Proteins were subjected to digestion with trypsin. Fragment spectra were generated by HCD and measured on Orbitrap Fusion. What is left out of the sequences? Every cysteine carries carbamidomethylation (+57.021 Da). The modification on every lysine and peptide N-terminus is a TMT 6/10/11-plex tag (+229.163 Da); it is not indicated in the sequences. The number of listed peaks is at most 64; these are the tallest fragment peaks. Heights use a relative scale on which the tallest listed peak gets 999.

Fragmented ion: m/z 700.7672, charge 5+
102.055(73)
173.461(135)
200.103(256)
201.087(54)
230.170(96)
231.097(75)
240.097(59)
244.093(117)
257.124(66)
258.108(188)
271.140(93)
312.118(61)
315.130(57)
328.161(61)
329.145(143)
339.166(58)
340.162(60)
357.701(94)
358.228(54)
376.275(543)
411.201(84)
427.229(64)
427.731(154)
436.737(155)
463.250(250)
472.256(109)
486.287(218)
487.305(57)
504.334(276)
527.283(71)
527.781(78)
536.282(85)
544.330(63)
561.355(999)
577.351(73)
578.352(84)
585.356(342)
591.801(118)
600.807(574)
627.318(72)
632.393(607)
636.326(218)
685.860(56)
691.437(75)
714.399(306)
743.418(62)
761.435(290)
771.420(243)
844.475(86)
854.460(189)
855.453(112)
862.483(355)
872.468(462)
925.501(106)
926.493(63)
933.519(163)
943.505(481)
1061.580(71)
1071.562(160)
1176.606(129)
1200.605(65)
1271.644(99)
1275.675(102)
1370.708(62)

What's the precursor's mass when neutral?
In daltons, 3498.800, from (m/z − 1.00728) × 5.

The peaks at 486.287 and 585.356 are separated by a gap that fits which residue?
The match is valine (V): gap 99.069, residue mass 99.068.

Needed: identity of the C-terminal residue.
Lysine [K].

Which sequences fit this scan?
QQVEGTAQEAVSAAGAAAQQVVDQATEAGQK
Confidence in the match: 0.99
Lower-ranked matches: none found

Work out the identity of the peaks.
561.355 y3
632.393 y4
376.275 y1
943.505 b7
872.468 b6
862.483 y6
585.356 b3
714.399 b4
761.435 y5
504.334 y2
200.103 internal AQ
771.420 b5
486.287 b2
854.460 b6-H2O
258.108 internal QE
933.519 y7
1071.562 b8
329.145 internal AQE
1176.606 y9
244.093 internal DQ
925.501 b7-H2O
1275.675 y10
1271.644 b10
230.170 cleaved tag
271.140 internal AAQ
844.475 y6-H2O
231.097 internal TE
102.055 immonium E
1061.580 y8
257.124 internal QQ
1200.605 b9
427.229 internal AQQV
544.330 y3-NH3
1370.708 b11
743.418 y5-H2O
328.161 internal AQQ
240.097 internal QE-H2O
315.130 internal DQA
487.305 y2-NH3
358.228 b1
201.087 internal EA

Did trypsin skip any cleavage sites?
No site was missed.

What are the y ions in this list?
y1, y2, y3, y4, y5, y6, y7, y8, y9 and y10.